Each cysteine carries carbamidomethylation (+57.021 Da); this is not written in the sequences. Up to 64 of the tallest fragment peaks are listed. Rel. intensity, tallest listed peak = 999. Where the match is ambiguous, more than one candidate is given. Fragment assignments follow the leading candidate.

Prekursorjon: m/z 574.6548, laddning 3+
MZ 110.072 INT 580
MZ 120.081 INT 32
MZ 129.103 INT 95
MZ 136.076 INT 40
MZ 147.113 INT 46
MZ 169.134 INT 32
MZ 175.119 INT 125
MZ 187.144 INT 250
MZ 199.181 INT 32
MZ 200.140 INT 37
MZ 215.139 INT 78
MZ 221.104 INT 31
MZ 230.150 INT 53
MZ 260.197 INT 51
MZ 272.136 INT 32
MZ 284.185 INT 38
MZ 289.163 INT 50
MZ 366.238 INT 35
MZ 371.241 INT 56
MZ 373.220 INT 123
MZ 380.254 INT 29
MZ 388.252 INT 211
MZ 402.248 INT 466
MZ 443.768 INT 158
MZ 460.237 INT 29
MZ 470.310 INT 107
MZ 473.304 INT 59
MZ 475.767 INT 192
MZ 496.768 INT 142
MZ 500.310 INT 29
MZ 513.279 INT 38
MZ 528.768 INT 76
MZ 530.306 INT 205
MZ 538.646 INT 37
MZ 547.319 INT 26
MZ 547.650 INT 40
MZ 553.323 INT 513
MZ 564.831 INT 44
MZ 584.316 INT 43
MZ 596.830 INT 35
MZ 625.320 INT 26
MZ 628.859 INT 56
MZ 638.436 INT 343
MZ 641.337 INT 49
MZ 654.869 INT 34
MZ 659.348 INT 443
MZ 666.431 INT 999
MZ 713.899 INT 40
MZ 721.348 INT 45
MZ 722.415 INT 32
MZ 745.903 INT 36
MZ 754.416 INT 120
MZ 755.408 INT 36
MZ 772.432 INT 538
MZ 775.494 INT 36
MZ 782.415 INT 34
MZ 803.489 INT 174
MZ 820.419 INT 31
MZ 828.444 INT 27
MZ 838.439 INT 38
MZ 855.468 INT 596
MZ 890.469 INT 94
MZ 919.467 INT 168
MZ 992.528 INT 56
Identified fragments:
- imm(H), 110.072
- y1+, 175.119
- a2+, 187.144
- b2+, 215.139
- y2-NH3+, 272.136
- b5++, 284.185
- y2+, 289.163
- b3+, 371.241
- y3+, 402.248
- y7++, 460.237
- b4+, 470.310
- b8++, 475.767
- y8-CH4SO++, 496.768
- y4-NH3+, 513.279
- y8++, 528.768
- y4+, 530.306
- precursor-CH4SO+++, 553.323
- b10++, 596.830
- a6+, 638.436
- y5-H2O+, 641.337
- y5+, 659.348
- b6+, 666.431
- y12-CH4SO++, 722.415
- y12-NH3++, 745.903
- y12++, 754.416
- y6-NH3+, 755.408
- y6+, 772.432
- a7+, 775.494
- b7+, 803.489
- y7-CH4SO+, 855.468
- y7+, 919.467
- y8-CH4SO+, 992.528
Peptide candidates:
1. TIRVPVHM(ox)IEQINR, probability 0.99
Elemental formula: C74H128N24O21S; Calculated monoisotopic mass: 1720.9407 Da; Precursor mass error: +1.1 ppm; Intensity explained: 80%; Neutral mass: 1720.943 Da; Order not fixed by the main ion series: T1-I2

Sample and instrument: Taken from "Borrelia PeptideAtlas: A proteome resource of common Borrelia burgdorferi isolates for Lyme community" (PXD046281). Organism of origin: Borreliella burgdorferi. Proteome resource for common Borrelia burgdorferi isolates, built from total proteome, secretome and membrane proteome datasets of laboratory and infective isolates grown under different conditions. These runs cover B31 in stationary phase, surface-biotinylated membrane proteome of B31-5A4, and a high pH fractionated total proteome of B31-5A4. Sample details: run type: fraction series; strain: B31-5A4; extract: total proteome, high pH reversed-phase fractionation; fraction: fraction 14.